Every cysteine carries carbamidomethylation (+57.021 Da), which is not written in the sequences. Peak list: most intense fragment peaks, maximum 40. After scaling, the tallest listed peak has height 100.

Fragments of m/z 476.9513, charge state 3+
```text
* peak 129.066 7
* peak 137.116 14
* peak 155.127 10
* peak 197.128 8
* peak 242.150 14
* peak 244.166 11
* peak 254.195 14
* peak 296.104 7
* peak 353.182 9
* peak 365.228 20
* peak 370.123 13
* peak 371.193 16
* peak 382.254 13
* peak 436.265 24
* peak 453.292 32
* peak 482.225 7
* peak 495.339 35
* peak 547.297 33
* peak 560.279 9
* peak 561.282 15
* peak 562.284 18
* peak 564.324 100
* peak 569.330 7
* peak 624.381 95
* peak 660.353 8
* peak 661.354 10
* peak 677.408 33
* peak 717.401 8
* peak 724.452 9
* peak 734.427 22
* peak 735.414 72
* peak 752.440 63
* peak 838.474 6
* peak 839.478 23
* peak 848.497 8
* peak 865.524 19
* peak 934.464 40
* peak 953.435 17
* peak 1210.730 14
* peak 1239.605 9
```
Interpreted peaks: {"155.127": "y1", "254.195": "y2", "382.254": "y3", "495.339": "y4", "624.381": "y5", "752.440": "y6", "865.524": "y7", "365.228": "b3", "436.265": "b4", "564.324": "b5", "677.408": "b6", "137.116": "y1-18", "734.427": "y6-18", "735.414": "y6-17", "848.497": "y7-17", "547.297": "b5-17", "242.150": "internal-QL", "353.182": "internal-LQE-18", "371.193": "internal-LQE"}
Assignment: K(+8.01)VEAQLQELQVK(+8.01) 99%
Formula: C50[13C]12H109N13[15N]4O20 | Theoretical neutral mass: 1427.8319 Da | Mass error: +0.1 ppm | Bonds covered: 9 of 11 | Source protein: Myosin-9 (MYH9, P35579) | Position in protein: 1249-1260 | Species: Homo sapiens | Observed mass: 1427.832 Da

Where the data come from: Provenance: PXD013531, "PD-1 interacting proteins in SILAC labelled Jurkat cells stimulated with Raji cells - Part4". Sample source (organism): Homo sapiens. Sample details: strain: Jurkat T cells with heavy-labelled Raji B cells; material: PD-1-OST affinity-purified complexes from cell lysate; extract: Strep-Tactin affinity purification. The sample was digested using trypsin. Spectra from Orbitrap Fusion Lumos. The peak lists were processed by MaxQuant, which moves fragments of known charge to their 1+ m/z.